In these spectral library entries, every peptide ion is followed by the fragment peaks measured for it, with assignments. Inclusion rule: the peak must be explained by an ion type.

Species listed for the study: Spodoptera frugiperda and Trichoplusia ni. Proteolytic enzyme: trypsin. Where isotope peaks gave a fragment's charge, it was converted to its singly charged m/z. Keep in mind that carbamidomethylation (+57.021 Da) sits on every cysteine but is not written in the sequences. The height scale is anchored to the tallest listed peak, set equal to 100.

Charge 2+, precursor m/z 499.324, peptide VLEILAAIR
175.12;5 y(1)+
185.16;47 a(2)+
213.16;30 b(2)+
342.21;11 b(3)+
430.28;9 y(4)+
543.37;28 y(5)+
656.45;32 y(6)+
785.49;100 y(7)+
898.57;7 y(8)+
Assignment confidence: 99%

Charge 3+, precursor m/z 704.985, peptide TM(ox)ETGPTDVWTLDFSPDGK
120.08;37 F immonium
159.09;95 W immonium
185.09;5 b(2)-CH4SO+
187.11;3 y(2)-NH3+
187.14;17 internal-TL-CO
204.13;22 y(2)+
215.14;5 internal-TL
249.09;12 b(2)+
314.13;6 b(3)-CH4SO+
319.16;5 y(3)+
330.17;4 internal-TLD
371.16;4 internal-GPTD
378.14;16 b(3)+
398.21;16 y(4)-H2O+
416.21;93 y(4)+
461.17;4 b(4)-H2O+
479.19;6 b(4)+
503.24;49 y(5)+
536.20;12 b(5)+
650.32;42 y(6)+
765.34;100 y(7)+
785.33;4 b(8)-CH4SO+
831.33;14 b(8)-H2O+
849.33;51 b(8)+
878.42;56 y(8)+
884.41;5 b(9)-CH4SO+
930.39;26 b(9)-H2O+
948.39;43 b(9)+
979.47;85 y(9)+
1147.54;6 y(10)-H2O+
1148.53;4 y(10)-NH3+
1165.55;19 y(10)+
Assignment confidence: 99%

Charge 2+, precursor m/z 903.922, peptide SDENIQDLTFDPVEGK
129.10;3 y(1)-H2O+
147.11;8 y(1)+
169.13;4 internal-PV-CO
175.07;4 a(2)+
197.13;4 internal-PV
203.07;16 b(2)+
204.14;12 y(2)+
226.08;4 internal-EN-H2O
244.09;18 internal-EN
245.08;3 internal-DE
315.17;18 y(3)-H2O+
326.17;9 internal-PVE
332.11;17 b(3)+
333.18;12 y(3)+
357.18;13 internal-ENI
364.15;31 internal-TFD
428.14;4 b(4)-H2O+
429.13;3 b(4)-NH3+
441.20;4 internal-DPVE
446.15;36 b(4)+
529.30;100 y(5)+
531.24;5 a(5)+
542.21;11 b(5)-NH3+
559.23;22 b(5)+
644.33;26 y(6)+
791.40;12 y(7)+
892.45;25 y(8)+
895.41;3 precursor-NH3++
1005.53;15 y(9)+
1120.55;34 y(10)+
1231.58;23 y(11)-NH3+
1248.61;29 y(11)+
Assignment confidence: 99%

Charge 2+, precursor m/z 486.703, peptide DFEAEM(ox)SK
120.08;9 F immonium
147.11;10 y(1)+
235.11;100 a(2)+
263.10;12 b(2)+
381.19;14 y(3)+
581.26;12 y(5)+
710.31;16 y(6)+
Assignment confidence: 98%

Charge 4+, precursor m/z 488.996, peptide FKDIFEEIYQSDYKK
120.08;95 F immonium
129.10;20 y(1)-H2O+
136.08;100 Y immonium
147.11;12 y(1)+
259.14;11 b(2)-NH3+
326.17;13 b(5)++
376.19;13 y(6)-NH3++
391.20;16 b(3)+
466.24;17 y(7)++
504.28;20 b(4)+
640.33;64 y(5)+
642.80;17 y(10)-H2O++
751.36;12 y(6)-NH3+
768.38;40 y(6)+
931.45;54 y(7)+
Assignment confidence: 99%